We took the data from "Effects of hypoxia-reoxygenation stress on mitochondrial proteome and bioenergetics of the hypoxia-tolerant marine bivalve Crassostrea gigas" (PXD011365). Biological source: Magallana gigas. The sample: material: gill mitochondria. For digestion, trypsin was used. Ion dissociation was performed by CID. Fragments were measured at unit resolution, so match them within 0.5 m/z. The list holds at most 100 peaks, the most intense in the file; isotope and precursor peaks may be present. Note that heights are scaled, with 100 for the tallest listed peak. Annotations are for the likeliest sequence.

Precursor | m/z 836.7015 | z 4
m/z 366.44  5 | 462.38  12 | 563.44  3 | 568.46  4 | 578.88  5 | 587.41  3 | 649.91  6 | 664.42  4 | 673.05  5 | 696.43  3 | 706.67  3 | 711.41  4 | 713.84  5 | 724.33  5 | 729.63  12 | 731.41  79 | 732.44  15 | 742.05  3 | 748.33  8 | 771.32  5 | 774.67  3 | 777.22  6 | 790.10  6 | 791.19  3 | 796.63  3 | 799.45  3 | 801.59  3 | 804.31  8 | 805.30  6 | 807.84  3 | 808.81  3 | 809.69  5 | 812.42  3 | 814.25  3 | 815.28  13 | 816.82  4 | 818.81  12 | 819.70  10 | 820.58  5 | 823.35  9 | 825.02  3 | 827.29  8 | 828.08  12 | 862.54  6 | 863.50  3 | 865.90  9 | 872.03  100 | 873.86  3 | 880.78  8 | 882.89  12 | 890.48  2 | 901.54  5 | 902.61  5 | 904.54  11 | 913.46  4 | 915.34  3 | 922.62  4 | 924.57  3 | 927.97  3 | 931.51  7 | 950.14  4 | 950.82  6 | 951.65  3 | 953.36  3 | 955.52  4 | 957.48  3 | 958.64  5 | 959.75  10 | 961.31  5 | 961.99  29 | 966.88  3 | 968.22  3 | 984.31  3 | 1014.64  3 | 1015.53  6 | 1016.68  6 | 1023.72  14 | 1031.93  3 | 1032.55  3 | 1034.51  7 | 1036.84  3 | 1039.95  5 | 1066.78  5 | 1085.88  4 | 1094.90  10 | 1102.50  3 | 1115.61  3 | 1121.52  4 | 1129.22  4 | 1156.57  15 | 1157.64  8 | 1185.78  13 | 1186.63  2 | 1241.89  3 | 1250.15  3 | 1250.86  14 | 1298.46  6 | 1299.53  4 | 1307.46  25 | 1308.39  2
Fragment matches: 462.38: y4; 563.44: y5; 731.41: y7; 901.54: y9; 958.64: y10; 1015.53: y11; 961.99: y21²⁺; 1094.90: y24²⁺; 729.63: b8; 931.51: b10; 1156.57: b12; 880.78: b19²⁺; 959.75: b21²⁺; 1023.72: b22²⁺; 1250.86: b28²⁺; 1307.46: b29²⁺; 904.54: y20-H2O²⁺; 732.44: y7 M+1; 1157.64: b12 M+1
Top candidate: AATPPPPPTTPQPPAPVAASAQPVSGGGIPATPFAK (90%)
PTMs: none
Calculated mass: 3342.7612 Da
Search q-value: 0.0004